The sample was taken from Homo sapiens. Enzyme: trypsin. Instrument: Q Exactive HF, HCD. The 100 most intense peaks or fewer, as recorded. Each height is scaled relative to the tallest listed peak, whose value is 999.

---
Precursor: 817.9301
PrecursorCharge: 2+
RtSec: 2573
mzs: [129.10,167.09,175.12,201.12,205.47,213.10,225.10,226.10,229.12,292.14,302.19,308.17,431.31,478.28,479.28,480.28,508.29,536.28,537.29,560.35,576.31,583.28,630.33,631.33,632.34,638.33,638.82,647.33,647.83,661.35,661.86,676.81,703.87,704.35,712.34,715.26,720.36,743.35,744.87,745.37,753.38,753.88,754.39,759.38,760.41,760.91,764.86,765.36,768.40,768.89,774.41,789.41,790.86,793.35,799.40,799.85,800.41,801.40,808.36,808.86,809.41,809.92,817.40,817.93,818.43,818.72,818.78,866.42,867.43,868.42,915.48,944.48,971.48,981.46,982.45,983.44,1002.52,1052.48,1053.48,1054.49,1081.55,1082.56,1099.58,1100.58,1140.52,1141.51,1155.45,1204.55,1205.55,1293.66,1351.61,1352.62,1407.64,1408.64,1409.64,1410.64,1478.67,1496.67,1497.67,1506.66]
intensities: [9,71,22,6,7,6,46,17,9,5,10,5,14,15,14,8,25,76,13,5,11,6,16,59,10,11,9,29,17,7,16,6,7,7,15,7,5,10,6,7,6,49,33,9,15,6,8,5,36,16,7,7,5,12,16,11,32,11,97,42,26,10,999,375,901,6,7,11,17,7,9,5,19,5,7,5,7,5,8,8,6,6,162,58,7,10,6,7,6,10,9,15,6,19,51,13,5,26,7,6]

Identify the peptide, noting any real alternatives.
DLLH(+57.02)PSPEEEKRK - 90%

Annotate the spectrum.
y3 (431.31) | y4 (560.35) | y7 (915.48) | y8 (1002.52) | y9 (1099.58) | y10 (1293.66) | y10++ (647.33) | y11++ (703.87) | y12++ (760.41) | b2 (229.12) | b4 (536.28) | b6 (720.36) | b10 (1204.55) | b12++ (744.87) | y1-H2O (129.10) | y6-H2O (800.41) | y6-NH3 (801.40) | y9-H2O (1081.55) | y9-NH3 (1082.56) | y10-H2O++ (638.33) | y10-NH3++ (638.82) | b7-H2O (799.40) | a2 (201.12) | prec-NH3++ (809.41) | prec++ (817.93) | b4 isotope (537.29) | y10++ isotope (647.83) | b12++ isotope (745.37) | y12++ isotope (760.91) | prec-NH3++ isotope (809.92) | y9 isotope (1100.58) | b10 isotope (1205.55)

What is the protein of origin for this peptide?
Small ribosomal subunit protein eS27 (RPS27, P42677), residues 6 to 18.

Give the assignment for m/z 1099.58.
m/z 1099.58 corresponds to y9, i.e. the last 9 residues (PSPEEEKRK), charge 1+.

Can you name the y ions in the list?
y3, y4, y7, y8, y9, y10, y11 and y12.

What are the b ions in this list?
b2, b4, b6, b10 and b12.